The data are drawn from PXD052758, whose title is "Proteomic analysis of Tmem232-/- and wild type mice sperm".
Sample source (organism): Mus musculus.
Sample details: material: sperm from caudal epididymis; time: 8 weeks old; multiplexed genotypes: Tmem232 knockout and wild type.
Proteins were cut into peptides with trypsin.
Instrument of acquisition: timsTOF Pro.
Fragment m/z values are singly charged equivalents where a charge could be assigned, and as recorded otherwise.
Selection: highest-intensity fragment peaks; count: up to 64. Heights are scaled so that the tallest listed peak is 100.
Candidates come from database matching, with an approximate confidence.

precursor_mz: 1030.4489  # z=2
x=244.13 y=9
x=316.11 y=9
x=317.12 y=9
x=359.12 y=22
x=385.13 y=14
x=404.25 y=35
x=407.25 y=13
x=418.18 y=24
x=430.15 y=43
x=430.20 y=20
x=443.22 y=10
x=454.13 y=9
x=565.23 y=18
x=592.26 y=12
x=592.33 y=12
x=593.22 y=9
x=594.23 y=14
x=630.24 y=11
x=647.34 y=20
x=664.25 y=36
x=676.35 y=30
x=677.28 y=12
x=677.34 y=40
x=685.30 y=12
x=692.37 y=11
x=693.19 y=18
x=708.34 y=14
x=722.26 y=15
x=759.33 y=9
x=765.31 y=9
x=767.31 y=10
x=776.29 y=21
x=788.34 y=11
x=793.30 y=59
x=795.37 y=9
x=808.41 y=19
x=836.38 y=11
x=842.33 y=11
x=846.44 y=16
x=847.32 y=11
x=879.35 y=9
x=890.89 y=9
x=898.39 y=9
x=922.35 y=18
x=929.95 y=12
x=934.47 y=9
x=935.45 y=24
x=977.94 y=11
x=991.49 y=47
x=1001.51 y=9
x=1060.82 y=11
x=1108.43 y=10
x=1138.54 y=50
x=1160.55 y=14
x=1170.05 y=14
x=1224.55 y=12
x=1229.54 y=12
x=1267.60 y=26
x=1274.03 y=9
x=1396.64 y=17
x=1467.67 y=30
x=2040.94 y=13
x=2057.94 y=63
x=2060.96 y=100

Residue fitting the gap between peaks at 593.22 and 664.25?
gap=71.03; residue=alanine (A); residue mass=71.04

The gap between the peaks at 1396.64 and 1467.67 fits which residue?
The observed gap, 71.03, agrees with the residue mass of alanine (A), 71.04.

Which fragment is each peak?
y(4): 404.25
y(8): 934.47
y(9): 991.49
y(10): 1138.54
y(11): 1267.60
y(12): 1396.64
y(13): 1467.67
b(3): 359.12
b(4): 430.15
b(5): 593.22
b(6): 664.25
b(7): 793.30
b(8): 922.35
b(10)-H2O: 1108.43
a(7): 765.31

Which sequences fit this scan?
NDEAYAEEFGNETWGVTK (secure)

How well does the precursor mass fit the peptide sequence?
Since the calculated m/z is 1030.4476, the error works out to +1.2 ppm.